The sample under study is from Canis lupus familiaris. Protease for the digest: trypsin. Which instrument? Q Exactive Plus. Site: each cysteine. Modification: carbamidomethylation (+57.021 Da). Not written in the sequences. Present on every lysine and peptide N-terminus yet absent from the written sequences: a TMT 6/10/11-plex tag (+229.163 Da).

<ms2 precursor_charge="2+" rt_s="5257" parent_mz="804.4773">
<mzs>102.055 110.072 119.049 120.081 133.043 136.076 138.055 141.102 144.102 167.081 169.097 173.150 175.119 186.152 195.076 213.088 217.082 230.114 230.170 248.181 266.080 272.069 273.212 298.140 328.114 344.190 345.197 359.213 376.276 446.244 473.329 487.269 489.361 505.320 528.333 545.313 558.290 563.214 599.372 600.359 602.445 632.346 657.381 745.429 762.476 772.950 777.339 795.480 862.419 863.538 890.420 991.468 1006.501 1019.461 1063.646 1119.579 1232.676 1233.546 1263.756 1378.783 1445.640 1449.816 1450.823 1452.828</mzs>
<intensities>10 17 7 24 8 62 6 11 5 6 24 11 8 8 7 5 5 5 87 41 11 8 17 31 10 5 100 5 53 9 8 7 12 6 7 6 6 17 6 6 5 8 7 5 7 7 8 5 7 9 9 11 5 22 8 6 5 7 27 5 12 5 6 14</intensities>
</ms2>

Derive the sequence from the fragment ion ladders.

The neutral mass is 1606.940 Da for the 2+ precursor at m/z 804.4773.

Reading from the C-terminal end, the y series starts at water plus a proton (19.018):
y1 376.276: +357.258 = K(+229.16)
y2 489.361: +113.085 = L/I
y3 602.445: +113.084 = L/I
y4 762.476: +160.031 = C(+57.02)
y? 1063.646: +301.170 = a gap that this step does not resolve
y? 1263.756: +200.110 = perhaps L/I + S, or T + V (order unknown)
From the last y ion to the intact peptide (MH+): 344.19 = a gap consistent with D, after taking off the terminal +229.16

b ions: N-terminus first, starting mass one proton (1.007):
b1 345.197: +344.190 = a gap consistent with D, after taking off the terminal +229.16
b2 446.244: +101.047 = T
b3 545.313: +99.069 = V
b4 632.346: +87.033 = S
b5 745.429: +113.083 = L/I
b7 1006.501: +261.072 = perhaps C(+57.02) + T, or M(+15.99) + N (order unknown)
b9 1232.676: +226.175 = a gap consistent with L/I + L/I
MH+ less water exceeds the last b ion by 357.26, corresponding to K(+229.16)

The complement of y 762.476 lies 101.05 from b 745.429: T

From these steps alone: [344.190 Da]TVSLTCLLK. Leu and Ile weigh the same, so both are written L.

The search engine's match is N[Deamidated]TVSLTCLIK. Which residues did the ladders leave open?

344.190 Da is [TMT6plex]-N[Deamidated], whose residues add up to 344.190.
Calculated mass 1606.937 Da; observed 1606.940 Da.

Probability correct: 0.99
Fragment assignments:
C(cam) immonium: 133.043
cleaved tag: 230.170
b1: 345.197
y1: 376.276
b2: 446.244
y2: 489.361
b3: 545.313
y3: 602.445
b4: 632.346
b5: 745.429
y4: 762.476
b7: 1006.501
y7: 1063.646
b9: 1232.676
y9: 1263.756